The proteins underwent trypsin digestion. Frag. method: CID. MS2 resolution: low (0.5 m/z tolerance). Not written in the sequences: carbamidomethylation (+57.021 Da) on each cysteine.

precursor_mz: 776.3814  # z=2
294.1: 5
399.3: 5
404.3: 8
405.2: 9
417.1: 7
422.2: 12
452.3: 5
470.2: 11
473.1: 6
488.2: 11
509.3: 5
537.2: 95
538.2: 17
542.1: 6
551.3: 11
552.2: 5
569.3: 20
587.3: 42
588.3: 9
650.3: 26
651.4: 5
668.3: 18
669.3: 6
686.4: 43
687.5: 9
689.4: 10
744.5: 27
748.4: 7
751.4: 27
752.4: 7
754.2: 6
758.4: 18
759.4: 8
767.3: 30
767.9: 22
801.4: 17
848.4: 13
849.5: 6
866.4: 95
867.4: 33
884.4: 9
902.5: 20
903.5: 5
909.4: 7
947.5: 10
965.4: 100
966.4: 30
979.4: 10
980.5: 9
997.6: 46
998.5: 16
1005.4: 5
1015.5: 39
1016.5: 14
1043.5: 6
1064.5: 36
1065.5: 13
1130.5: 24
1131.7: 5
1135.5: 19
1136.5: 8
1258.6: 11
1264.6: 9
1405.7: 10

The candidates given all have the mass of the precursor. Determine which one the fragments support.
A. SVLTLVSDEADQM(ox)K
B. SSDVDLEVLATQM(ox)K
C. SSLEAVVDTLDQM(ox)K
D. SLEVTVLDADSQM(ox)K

SSLEAVVDTLDQM(ox)K, choice C.

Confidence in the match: high
Peak annotations:
y2 294.1
y3 422.2
y4 537.2
y5 650.3
y6 751.4
y7 866.4
y8 965.4
y9 1064.5
y10 1135.5
y11 1264.6
y12²⁺ 689.4
b4 417.1
b5 488.2
b6 587.3
b7 686.4
b8 801.4
b9 902.5
b10 1015.5
b11 1130.5
b12 1258.6
b13 1405.7
y3-H2O 404.3
y3-NH3 405.2
y7-H2O 848.4
y8-H2O 947.5
b4-H2O 399.3
b5-H2O 470.2
b6-H2O 569.3
b7-H2O 668.3
b9-H2O 884.4
b10-H2O 997.6
p-H2O²⁺ 767.3
y4 isotope 538.2
b6 isotope 588.3
y5 isotope 651.4
b7 isotope 687.5
y6 isotope 752.4
y7-H2O isotope 849.5
y7 isotope 867.4
b9 isotope 903.5
y8 isotope 966.4
b10-H2O isotope 998.5
b10 isotope 1016.5
y9 isotope 1065.5
b11 isotope 1131.7
y10 isotope 1136.5